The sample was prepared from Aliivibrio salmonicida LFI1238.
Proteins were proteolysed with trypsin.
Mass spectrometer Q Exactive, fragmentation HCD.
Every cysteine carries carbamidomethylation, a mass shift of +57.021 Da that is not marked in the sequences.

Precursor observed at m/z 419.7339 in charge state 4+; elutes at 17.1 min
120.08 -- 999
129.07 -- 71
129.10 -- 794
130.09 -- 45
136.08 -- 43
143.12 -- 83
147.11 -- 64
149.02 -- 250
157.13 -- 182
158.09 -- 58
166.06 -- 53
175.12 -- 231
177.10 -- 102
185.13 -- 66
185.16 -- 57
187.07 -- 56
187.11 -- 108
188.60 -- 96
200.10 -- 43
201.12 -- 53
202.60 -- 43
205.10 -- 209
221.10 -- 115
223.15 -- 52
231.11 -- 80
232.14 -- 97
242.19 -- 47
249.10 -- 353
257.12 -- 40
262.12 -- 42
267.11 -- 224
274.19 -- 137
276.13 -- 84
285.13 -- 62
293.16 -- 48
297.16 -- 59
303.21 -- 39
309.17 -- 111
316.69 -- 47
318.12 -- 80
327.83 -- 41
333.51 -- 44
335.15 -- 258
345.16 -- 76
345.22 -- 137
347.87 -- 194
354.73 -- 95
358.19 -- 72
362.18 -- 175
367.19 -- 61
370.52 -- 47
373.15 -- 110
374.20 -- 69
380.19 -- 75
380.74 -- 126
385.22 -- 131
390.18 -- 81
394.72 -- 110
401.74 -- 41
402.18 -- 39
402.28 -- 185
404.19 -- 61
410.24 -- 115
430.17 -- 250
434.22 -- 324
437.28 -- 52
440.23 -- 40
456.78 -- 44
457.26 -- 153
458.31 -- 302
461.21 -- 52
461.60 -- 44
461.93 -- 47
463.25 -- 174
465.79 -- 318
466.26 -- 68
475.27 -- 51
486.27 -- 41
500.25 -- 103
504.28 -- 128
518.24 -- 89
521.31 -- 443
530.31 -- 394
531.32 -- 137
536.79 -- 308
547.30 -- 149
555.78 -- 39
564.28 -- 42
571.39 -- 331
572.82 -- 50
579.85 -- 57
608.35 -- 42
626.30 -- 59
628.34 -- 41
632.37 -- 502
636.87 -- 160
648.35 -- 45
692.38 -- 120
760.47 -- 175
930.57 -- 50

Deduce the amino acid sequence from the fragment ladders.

At charge 4+, a precursor m/z of 419.7339 gives a neutral mass of 1674.906 Da.

y series, read from the C-terminus, starting from water plus a proton (19.018):
y1 147.11: +128.09 = K
y2 303.21: +156.10 = R
y3 402.28: +99.07 = V
y4 531.32: +129.04 = E
y5 632.37: +101.05 = T
y6 760.47: +128.10 = K
y8 930.57: +170.10 = perhaps A + V, or G + L/I (order unknown)
Whole peptide (MH+) minus the last y ion: 745.34 = unidentified residues

b ions: N-terminus first, starting mass one proton (1.007):
b2 205.10: +204.09 = perhaps F + G (order unknown)
b3 276.13: +71.03 = A
b4 404.19: +128.06 = Q
b5 461.21: +57.02 = G
b6 518.24: +57.03 = G

Between the cleavages of b 518.24 and y 930.57, by the precursor mass: 228.11 = perhaps D + L/I, or E + V, or M + P (order unknown)

Sequence with mass gaps: [204.09 Da]AQGG[228.11 Da][170.10 Da]KTEVRK.

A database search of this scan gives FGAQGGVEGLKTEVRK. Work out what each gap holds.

Gap 204.09 -> FG (204.090)
Gap 228.11 -> VE (228.111)
Gap 170.10 -> GL (170.106)
Calculated mass 1674.905 Da; observed 1674.906 Da.

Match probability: 0.99
Matched peaks: imm(F) at 120.08 | y1-18 at 129.10 | y1-17 at 130.09 | y1 at 147.11 | a2 at 177.10 | b2 at 205.10 | int GAQ at 257.12 | b3 at 276.13 | y2 at 303.21 | y5(2+) at 316.69 | y6(2+) at 380.74 | int EVR at 385.22 | y3 at 402.28 | b4 at 404.19 | y7(2+) at 437.28 | y8-18(2+) at 456.78 | b5 at 461.21 | y8(2+) at 465.79 | int TEVR at 486.27 | b6 at 518.24 | y9-18(2+) at 521.31 | y9(2+) at 530.31 | y4 at 531.32 | y10(2+) at 579.85 | y11(2+) at 608.35 | y5 at 632.37 | y12(2+) at 636.87 | y13-17(2+) at 692.38 | y6 at 760.47 | y8 at 930.57
Likely interfering peptide: EHILLGR (2+), giving y1 at 175.12 | y2 at 232.14 | b2 at 267.11 | y3 at 345.22 | b3 at 380.19 | y4 at 458.31 | y5 at 571.39